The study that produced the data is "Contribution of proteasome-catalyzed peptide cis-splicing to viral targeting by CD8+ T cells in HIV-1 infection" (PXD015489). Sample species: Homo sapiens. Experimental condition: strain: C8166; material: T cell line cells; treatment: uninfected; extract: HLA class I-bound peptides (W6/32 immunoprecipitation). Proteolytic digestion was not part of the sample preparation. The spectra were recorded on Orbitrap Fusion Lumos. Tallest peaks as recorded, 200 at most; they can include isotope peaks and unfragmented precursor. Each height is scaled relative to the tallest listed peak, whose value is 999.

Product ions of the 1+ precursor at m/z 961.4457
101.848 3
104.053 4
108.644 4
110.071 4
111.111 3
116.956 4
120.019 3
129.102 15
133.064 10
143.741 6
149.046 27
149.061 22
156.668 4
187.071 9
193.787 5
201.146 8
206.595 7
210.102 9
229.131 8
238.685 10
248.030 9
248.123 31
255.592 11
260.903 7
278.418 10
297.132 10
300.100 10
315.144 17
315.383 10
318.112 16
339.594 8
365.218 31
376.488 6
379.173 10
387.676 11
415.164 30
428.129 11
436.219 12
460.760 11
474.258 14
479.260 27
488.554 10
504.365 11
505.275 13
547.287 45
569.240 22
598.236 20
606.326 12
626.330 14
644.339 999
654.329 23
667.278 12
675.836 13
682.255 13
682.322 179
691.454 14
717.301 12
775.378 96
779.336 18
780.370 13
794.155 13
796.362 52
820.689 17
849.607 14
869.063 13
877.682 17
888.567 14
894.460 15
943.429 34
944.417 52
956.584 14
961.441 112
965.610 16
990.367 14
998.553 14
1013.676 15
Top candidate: GEMPPGLNF
ID confidence: 99%
Elemental formula: C43H64N10O13S
Mass error: +1.0 ppm
Matched intensity: 72%
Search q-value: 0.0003
Source protein: Peroxisomal biogenesis factor 19 (PEX19, P40855)
Residues: 270-278
Residues whose order the peaks leave open: G1-E2, P5-G6
What each peak is:
m/z 104.053: immonium M
m/z 187.071: b2
m/z 318.112: b3
m/z 365.218: internal-PPGL
m/z 415.164: b4
m/z 479.260: internal-PPGLN
m/z 547.287: y5
m/z 569.240: b6
m/z 644.339: y6
m/z 654.329: a7
m/z 682.322: b7
m/z 775.378: y7
m/z 779.336: b8-17
m/z 796.362: b8
m/z 943.429: parent-18
m/z 944.417: parent-17
m/z 961.441: parent